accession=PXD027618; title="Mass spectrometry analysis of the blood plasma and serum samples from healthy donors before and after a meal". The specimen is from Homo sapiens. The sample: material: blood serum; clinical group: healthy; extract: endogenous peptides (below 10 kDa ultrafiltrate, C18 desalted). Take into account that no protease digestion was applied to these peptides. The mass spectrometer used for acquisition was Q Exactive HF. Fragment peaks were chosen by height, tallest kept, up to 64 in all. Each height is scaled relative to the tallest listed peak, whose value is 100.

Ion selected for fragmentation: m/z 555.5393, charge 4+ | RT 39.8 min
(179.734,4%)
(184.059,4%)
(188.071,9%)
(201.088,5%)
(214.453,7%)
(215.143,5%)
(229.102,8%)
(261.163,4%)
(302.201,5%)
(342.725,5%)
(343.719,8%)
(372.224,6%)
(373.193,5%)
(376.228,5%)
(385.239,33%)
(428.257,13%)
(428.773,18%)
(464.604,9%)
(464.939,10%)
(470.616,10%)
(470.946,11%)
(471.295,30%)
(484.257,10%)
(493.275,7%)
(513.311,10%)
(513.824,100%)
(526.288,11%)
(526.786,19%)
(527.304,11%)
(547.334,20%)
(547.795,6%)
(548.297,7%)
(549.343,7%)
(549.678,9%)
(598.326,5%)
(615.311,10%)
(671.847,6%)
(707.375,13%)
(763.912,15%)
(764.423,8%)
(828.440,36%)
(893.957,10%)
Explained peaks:
b5: 615.311
b11++: 671.847
b12++: 707.375
b13++: 763.912
b14++: 828.440
b15++: 893.957
y2-H2O: 215.143
Proposed peptide: SRDQKKTQEQLALEMAELT
Reliability: 90%
Other contenders: none
Formula: C92H159N27O34S
Precursor error: +0.8 ppm
Share of listed intensity explained: 18%
Backbone bonds with an ion: 6 of 18
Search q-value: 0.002
Source protein: Moesin (MSN, P26038)
Protein positions: 407-425
Species: Homo sapiens